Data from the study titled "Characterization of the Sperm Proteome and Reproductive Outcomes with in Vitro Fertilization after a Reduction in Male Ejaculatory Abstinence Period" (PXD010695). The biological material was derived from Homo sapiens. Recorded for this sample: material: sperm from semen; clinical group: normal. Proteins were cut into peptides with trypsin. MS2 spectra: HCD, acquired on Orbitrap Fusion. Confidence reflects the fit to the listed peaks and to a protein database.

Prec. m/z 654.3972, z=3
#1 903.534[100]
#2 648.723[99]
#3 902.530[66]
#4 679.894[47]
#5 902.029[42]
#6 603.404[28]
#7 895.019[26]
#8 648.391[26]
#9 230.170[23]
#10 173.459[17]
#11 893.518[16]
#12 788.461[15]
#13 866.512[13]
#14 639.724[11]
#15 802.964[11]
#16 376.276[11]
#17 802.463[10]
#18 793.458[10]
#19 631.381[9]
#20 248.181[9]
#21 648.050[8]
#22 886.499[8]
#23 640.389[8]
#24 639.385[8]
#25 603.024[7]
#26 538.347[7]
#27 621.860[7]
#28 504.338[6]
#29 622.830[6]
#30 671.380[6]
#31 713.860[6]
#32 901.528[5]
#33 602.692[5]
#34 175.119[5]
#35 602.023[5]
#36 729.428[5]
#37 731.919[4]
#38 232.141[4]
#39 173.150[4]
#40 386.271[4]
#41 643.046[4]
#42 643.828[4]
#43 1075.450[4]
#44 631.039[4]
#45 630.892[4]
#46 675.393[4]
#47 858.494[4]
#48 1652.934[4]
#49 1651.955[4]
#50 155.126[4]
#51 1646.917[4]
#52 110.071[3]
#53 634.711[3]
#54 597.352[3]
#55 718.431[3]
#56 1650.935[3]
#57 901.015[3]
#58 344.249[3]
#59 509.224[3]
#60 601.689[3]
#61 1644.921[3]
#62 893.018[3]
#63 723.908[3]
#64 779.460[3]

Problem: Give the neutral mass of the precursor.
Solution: The calculation (m/z − 1.00728) × 3 returns 1960.170 Da.

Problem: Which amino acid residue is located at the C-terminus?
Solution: K = lysine.

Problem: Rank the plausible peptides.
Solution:
1. (+229.16)-RLNSGEK(+229.16)DVQK(+229.16) (prob. 0.99)

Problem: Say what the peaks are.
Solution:
230.170	cleaved tag
376.276	y1+
386.271	b1+
504.338	y2+
538.347	y5++
603.404	y3+
631.381	y7++
648.391	precursor-H2O+++
648.723	precursor-NH3+++
671.380	b8-NH3++
679.894	b8++
718.431	y4+
729.428	b9++
731.919	y9++
779.460	y10-H2O++
788.461	y10++
793.458	b10++
886.499	b6+

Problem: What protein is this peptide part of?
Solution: Semenogelin-2 (SEMG2, Q02383), residues 417 to 427.

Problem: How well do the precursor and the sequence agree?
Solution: Calculated m/z: 654.3964; error: +1.2 ppm.

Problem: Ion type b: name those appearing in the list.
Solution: b1, b6, b8, b9 and b10.

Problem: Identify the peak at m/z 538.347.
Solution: For m/z 538.347, the assignment is y5++: the last 5 residues (KDVQK), charge 2+.